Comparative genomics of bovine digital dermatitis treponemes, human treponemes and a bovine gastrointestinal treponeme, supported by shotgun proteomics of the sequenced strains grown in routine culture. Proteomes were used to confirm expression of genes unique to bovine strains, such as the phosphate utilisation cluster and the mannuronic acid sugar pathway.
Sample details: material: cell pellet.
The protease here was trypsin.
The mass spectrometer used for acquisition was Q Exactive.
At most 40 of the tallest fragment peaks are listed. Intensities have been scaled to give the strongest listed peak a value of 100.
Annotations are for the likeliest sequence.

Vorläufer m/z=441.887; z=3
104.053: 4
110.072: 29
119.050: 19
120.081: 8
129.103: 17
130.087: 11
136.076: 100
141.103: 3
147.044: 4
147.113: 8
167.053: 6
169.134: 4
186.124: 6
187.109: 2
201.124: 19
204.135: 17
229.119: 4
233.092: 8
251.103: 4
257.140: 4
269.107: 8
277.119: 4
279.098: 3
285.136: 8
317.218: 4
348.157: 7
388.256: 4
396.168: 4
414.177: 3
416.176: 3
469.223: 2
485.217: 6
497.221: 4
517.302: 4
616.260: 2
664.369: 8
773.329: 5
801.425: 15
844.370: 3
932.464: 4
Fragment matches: y1 +K = 147.113; y2 +G = 204.135; y3 +L = 317.218; y4 +A = 388.256; y5 +E = 517.302; y6 +F = 664.369; y7 +H = 801.425; y8 +M = 932.464; b2 +YD = 279.098; y1-H2O = 129.103; y1-NH3 = 130.087; y2-H2O = 186.124; y2-NH3 = 187.109; a2 = 251.103; int(DI-CO) = 201.124; int(DI) = 229.119; int(HF-CO) = 257.140; int(MH) = 269.107; int(FE) = 277.119; int(HF) = 285.136; int(FEA) = 348.157; int(HFE-H2O) = 396.168; int(HFE) = 414.177; int(MHF) = 416.176; int(HFEA) = 485.217; int(DIMH) = 497.221; Imm-M = 104.053; Imm-H = 110.072; Imm-F = 120.081; Imm-Y = 136.076
Plausible peptides: {"YDIMHFEALGK": "99%"}
Elemental formula: C61H90N14O17S | Measured neutral mass: 1322.639 Da